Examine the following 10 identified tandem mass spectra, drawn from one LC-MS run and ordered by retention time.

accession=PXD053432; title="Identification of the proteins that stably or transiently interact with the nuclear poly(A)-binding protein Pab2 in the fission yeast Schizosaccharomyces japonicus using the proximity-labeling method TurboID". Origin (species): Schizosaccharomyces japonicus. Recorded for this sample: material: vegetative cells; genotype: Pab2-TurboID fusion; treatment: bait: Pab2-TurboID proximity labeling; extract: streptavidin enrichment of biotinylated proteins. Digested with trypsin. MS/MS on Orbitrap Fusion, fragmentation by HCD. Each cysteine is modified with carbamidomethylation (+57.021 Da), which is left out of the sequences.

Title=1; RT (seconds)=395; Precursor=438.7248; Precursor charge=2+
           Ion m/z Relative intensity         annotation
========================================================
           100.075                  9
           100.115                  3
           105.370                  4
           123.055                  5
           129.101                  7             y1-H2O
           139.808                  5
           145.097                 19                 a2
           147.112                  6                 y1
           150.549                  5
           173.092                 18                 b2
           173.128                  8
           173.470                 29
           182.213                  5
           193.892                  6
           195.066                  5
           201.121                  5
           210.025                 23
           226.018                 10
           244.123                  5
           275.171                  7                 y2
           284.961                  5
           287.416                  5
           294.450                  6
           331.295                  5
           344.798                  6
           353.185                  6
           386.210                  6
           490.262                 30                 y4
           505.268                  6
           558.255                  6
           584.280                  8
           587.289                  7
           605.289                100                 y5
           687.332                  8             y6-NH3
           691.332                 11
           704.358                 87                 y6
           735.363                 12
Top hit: ATVDSQQK, probability 99%
Mods: none
Formula: C35H61N11O15
Calculated monoisotopic mass: 875.4349 Da
Error: +0.2 ppm
Backbone bonds with an ion: 5 of 7
Residues the ladder does not order: A1-T2, S5-Q6

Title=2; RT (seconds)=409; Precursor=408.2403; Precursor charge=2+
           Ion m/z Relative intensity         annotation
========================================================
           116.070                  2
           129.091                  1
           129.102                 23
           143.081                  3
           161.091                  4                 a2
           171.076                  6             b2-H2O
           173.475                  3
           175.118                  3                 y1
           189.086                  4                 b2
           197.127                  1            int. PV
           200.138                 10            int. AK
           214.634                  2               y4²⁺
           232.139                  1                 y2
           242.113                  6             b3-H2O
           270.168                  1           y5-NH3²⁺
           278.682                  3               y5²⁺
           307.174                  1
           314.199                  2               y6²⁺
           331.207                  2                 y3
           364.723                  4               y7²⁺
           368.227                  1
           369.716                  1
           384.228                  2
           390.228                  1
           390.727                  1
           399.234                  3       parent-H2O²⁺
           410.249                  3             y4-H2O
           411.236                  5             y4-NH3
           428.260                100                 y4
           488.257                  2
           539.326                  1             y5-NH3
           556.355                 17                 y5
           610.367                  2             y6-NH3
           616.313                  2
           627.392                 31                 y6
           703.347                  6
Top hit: STAKPVGR, probability 99%
Mods: none
Formula: C34H62N12O11
Calculated monoisotopic mass: 814.4661 Da
Error: -0.1 ppm
Backbone bonds with an ion: 7 of 7
Residues the ladder does not order: none

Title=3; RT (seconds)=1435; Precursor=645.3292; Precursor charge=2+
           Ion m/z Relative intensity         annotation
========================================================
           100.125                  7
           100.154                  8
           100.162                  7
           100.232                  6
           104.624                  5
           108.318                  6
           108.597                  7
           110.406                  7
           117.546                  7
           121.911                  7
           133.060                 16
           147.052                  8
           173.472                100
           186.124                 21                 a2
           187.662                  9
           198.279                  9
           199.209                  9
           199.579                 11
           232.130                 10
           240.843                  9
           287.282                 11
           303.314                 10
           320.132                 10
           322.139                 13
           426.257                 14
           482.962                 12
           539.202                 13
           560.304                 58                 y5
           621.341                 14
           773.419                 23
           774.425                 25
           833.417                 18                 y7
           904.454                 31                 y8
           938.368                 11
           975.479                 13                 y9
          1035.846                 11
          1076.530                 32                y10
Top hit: NVTAACIPTNTK, probability 90%
Mods: only the fixed ones
Formula: C53H92N16O19S
Calculated monoisotopic mass: 1288.6445 Da
Error: -0.5 ppm
Backbone bonds with an ion: 5 of 11
Residues the ladder does not order: N1-V2, C6-I7, P8-K12

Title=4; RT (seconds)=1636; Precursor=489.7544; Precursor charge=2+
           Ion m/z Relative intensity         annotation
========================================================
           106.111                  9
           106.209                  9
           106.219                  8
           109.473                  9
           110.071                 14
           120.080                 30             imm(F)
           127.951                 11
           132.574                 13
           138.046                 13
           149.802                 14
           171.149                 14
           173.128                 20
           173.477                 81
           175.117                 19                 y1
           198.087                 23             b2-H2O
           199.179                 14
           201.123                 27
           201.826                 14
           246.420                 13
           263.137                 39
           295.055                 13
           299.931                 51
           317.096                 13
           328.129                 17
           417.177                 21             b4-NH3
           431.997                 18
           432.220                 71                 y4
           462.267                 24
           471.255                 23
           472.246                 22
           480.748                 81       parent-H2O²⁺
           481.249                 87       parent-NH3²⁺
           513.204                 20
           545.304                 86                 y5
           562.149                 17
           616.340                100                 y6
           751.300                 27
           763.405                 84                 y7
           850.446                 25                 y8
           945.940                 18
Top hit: QSFALEAGR, probability 99%
Mods: none
Formula: C42H67N13O14
Calculated monoisotopic mass: 977.4930 Da
Error: +1.2 ppm
Backbone bonds with an ion: 6 of 8
Residues the ladder does not order: E6-G8

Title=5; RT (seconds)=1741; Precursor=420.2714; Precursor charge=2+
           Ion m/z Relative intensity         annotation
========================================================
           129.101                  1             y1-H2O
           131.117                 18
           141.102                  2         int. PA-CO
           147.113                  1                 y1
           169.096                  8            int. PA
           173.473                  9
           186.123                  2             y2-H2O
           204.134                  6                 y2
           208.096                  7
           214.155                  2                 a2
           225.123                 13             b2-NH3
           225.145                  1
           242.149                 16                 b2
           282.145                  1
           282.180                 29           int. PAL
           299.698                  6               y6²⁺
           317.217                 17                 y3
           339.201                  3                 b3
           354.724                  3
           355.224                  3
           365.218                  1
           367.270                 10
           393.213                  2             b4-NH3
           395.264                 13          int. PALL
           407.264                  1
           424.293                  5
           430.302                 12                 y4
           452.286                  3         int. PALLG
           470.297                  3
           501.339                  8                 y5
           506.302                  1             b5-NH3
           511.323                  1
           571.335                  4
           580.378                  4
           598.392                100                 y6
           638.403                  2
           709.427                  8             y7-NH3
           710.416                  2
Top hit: LQPALLGK, probability 99%
Mods: none
Formula: C39H70N10O10
Calculated monoisotopic mass: 838.5276 Da
Error: +0.7 ppm
Backbone bonds with an ion: 6 of 7
Residues the ladder does not order: L1-Q2

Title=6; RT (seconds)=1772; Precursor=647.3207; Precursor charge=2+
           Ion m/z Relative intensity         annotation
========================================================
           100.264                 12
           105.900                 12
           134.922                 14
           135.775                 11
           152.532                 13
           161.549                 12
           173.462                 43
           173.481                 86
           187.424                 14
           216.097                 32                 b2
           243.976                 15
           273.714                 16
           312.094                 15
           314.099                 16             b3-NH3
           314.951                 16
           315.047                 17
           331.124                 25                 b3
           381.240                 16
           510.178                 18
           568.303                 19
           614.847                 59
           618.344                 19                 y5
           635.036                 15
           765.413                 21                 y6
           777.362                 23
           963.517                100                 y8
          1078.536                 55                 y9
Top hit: SQDPTFLETQK, probability 90%
Mods: none
Formula: C56H88N14O21
Calculated monoisotopic mass: 1292.6248 Da
Error: +1.5 ppm
Backbone bonds with an ion: 4 of 10
Residues the ladder does not order: S1-Q2, P4-T5, L7-K11

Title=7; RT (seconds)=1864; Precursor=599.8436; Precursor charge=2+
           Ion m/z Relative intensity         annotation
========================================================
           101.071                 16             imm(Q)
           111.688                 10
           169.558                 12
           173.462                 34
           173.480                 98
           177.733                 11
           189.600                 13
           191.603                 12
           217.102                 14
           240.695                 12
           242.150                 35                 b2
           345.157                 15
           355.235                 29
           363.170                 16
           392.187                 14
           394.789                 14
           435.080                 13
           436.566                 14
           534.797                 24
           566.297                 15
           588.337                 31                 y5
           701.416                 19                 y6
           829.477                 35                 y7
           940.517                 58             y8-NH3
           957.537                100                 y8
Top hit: IQQQLNVLDK, probability 90%
Mods: none
Formula: C52H91N15O17
Calculated monoisotopic mass: 1197.6717 Da
Error: +0.8 ppm
Backbone bonds with an ion: 4 of 9
Residues the ladder does not order: I1-Q2, N6-K10

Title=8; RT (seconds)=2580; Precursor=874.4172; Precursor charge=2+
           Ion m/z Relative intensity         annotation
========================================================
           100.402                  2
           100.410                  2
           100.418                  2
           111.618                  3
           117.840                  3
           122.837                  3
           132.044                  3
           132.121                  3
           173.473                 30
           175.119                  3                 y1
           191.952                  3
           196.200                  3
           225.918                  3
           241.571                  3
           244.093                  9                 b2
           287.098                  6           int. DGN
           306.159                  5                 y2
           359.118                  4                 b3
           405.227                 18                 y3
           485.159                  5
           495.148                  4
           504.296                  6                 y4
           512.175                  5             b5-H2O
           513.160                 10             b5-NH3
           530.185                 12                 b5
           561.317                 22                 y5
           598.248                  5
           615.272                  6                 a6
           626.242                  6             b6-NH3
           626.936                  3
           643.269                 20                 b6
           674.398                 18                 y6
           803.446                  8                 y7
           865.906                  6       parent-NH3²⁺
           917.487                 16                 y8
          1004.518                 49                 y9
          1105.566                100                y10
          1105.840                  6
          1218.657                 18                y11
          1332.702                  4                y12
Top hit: DQDGNITSNELGVVMR, probability 99%
Mods: none
Formula: C70H118N22O28S
Calculated monoisotopic mass: 1746.8207 Da
Error: -0.5 ppm
Backbone bonds with an ion: 14 of 15
Residues the ladder does not order: D1-Q2

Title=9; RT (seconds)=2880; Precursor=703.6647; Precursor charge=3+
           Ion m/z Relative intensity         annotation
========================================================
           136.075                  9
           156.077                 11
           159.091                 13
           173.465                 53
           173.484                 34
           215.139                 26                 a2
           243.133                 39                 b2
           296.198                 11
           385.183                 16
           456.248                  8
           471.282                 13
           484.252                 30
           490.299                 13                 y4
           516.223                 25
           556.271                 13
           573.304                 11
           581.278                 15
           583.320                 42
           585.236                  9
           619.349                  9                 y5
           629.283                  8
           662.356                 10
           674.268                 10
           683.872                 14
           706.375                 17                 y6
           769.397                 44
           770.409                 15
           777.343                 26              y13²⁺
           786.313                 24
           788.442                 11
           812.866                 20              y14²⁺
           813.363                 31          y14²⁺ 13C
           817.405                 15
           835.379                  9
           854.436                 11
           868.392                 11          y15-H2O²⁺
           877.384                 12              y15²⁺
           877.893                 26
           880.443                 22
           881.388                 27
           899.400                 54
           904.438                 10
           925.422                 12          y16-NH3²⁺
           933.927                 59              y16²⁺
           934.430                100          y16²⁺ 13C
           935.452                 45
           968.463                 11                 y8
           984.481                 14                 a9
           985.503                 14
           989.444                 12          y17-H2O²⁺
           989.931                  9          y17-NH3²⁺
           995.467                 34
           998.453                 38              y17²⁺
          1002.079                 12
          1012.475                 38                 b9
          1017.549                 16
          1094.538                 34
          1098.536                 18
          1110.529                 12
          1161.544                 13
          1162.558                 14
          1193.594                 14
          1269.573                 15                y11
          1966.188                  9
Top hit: IEIEAFHDGEDFSETLTR, probability 99%
Mods: none
Formula: C92H137N23O34
Calculated monoisotopic mass: 2107.9698 Da
Error: +1.2 ppm
Backbone bonds with an ion: 11 of 17
Residues the ladder does not order: F6-H7, D8-G9, D11-F12, T15-R18

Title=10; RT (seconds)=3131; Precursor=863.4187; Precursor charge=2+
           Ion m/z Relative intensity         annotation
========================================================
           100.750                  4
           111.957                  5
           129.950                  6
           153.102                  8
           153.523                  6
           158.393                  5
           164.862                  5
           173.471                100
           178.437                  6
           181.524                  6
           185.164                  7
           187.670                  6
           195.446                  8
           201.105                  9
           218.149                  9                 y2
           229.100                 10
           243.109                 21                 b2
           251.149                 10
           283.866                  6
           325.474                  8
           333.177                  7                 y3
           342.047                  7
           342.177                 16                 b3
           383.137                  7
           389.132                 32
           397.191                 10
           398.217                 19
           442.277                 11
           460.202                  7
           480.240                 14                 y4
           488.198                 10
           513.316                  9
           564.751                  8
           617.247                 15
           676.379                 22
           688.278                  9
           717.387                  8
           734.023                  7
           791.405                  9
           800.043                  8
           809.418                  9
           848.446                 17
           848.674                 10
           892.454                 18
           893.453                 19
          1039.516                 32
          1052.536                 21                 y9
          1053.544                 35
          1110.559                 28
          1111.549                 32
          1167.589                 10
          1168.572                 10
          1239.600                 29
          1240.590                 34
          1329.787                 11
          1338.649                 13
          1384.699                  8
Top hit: NQVAM[Oxidation]NPFNTIFDAK, probability 90%
Mods: oxidation on M5
Formula: C76H116N20O24S
Calculated monoisotopic mass: 1724.8192 Da
Error: +2.1 ppm
Backbone bonds with an ion: 6 of 14
Residues the ladder does not order: N1-Q2, A4-N6, P7-I11, A14-K15